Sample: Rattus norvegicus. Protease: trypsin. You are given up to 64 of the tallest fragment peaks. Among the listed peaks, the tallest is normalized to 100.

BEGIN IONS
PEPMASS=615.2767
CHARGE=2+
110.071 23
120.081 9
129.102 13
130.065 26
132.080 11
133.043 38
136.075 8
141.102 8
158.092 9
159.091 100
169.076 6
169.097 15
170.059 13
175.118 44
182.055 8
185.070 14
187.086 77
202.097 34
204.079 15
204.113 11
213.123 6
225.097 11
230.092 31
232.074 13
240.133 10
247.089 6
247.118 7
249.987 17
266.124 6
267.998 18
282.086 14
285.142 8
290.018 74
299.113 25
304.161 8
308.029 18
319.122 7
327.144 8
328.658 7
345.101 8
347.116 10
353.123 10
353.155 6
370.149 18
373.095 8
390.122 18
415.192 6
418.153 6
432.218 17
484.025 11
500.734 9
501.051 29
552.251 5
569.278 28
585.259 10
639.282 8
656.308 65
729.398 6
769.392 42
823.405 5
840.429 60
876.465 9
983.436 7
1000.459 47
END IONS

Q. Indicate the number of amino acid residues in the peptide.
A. Length: 9 residues.

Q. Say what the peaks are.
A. 175.118 [y1], 304.161 [y2], 432.218 [y3], 569.278 [y4], 285.142 [y4(2+)], 656.308 [y5], 328.658 [y5(2+)], 769.392 [y6], 840.429 [y7], 1000.459 [y8], 500.734 [y8(2+)], 230.092 [b1], 390.122 [b2], 158.092 [y1-17], 415.192 [y3-17], 552.251 [y4-17], 639.282 [y5-17], 823.405 [y7-17], 983.436 [y8-17], 202.097 [a1], 204.079 [internal C(cam)A-28], 225.097 [internal SH], 232.074 [internal C(cam)A], 266.124 [internal HQ], 353.155 [internal SHQ], 110.071 [immonium H], 133.043 [immonium C(cam)], 159.091 [immonium W]

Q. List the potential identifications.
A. (carb)-WC(cam)ALSHQER
Confidence: 90%

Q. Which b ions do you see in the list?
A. b1 and b2.

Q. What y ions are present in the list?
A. y1, y2, y3, y4, y5, y6, y7 and y8.

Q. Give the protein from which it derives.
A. Serotransferrin (Tf, P12346), residues 362 to 370; number of other genes with the same peptide: 1.